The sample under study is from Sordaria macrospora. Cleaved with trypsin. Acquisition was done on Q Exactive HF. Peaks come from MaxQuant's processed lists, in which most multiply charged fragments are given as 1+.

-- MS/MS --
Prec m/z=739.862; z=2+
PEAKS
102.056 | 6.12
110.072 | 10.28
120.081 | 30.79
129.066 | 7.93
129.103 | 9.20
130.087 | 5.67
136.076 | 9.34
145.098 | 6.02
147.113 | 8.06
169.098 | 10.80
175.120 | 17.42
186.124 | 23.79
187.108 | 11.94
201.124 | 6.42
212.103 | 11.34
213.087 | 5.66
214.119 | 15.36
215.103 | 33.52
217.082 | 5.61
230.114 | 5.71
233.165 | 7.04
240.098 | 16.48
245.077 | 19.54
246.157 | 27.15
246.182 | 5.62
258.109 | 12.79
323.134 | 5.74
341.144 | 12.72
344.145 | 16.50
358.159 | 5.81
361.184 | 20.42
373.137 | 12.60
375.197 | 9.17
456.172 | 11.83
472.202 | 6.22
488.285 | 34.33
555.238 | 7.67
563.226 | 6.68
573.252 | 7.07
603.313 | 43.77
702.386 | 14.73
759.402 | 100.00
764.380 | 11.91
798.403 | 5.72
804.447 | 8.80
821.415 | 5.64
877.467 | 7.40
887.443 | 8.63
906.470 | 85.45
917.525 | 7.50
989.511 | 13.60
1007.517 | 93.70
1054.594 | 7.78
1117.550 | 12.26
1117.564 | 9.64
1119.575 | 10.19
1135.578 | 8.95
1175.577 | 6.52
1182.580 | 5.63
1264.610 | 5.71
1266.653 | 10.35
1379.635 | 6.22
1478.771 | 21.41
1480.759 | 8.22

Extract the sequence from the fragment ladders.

The neutral mass of the precursor (m/z 739.862, 2+) is 1477.709 Da.

y series (read from the C-terminus; start 19.018, water plus a proton):
y1 175.120: +156.102 = R
y2 246.157: +71.037 = A
y3 375.197: +129.040 = E
y4 488.285: +113.088 = L/I
y5 603.313: +115.028 = D
y6 702.386: +99.073 = V
y7 759.402: +57.016 = G
y8 906.470: +147.068 = F
y9 1007.517: +101.047 = T
y10 1135.578: +128.061 = Q
y11 1264.610: +129.032 = E
y12 1379.635: +115.025 = D
Final y -> MH+: 99.08 = V

b series, N-terminal end first, starting from the mass of a proton (1.007):
b2 215.103: +214.096 = a gap that may be D + V (this step gives no order)
b3 344.145: +129.042 = E
b4 472.202: +128.057 = Q
b5 573.252: +101.050 = T

The peptide comes out as VDEQTFGVDLEAR, calculated mass 1477.705 Da. The ladders do not distinguish L from I.

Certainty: 99%
Ions assigned: [(102.056, "immonium E"), (120.081, "immonium F"), (175.120, "y(1)"), (187.108, "a(2)"), (212.103, "internal QT-H2O"), (215.103, "b(2)"), (217.082, "internal DE-CO"), (230.114, "internal QT"), (240.098, "internal EQ-H2O"), (245.077, "internal DE"), (246.157, "y(2)"), (258.109, "internal EQ"), (344.145, "b(3)"), (358.159, "internal DLE"), (373.137, "internal DEQ"), (375.197, "y(3)"), (472.202, "b(4)"), (488.285, "y(4)"), (555.238, "b(5)-H2O"), (573.252, "b(5)"), (603.313, "y(5)"), (702.386, "y(6)"), (759.402, "y(7)"), (906.470, "y(8)"), (989.511, "y(9)-H2O"), (1007.517, "y(9)"), (1117.564, "y(10)-H2O"), (1135.578, "y(10)"), (1264.610, "y(11)"), (1379.635, "y(12)")]